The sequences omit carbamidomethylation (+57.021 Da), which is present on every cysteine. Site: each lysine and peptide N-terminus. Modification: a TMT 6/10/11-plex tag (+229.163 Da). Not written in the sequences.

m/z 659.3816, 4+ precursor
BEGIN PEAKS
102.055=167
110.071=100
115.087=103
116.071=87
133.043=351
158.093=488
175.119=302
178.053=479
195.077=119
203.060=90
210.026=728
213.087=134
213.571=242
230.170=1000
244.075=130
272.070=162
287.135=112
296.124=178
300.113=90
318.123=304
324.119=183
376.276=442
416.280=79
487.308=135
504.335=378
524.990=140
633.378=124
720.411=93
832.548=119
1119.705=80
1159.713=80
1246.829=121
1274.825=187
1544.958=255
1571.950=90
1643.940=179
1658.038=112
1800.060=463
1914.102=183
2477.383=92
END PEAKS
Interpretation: KCIGKPGGSLDNSEQK
Conf.: 0.90
Calculated monoisotopic mass: 2633.4982 Da | Precursor mass error: -0.3 ppm | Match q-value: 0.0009
Ions assigned: 376.276 -> y1; 504.335 -> y2; 633.378 -> y3; 720.411 -> y4; 1274.825 -> b5; 524.990 -> b9+++; 487.308 -> y2-NH3; 832.548 -> a3; 1246.829 -> a5; 102.055 -> Imm-E; 133.043 -> Imm-C(cam); 230.170 -> cleaved tag

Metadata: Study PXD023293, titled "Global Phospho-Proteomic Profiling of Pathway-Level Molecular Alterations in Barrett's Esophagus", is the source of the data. The sample derives from Homo sapiens. Sample details: material: esophageal biopsy; multiplexed: Barrett's esophagus, paired adjacent normal and non-Barrett's control biopsies. The enzyme used for digestion was trypsin. Analysis was carried out on Q Exactive HF-X. Fragments with a clear isotope pattern were recalculated as singly charged ions.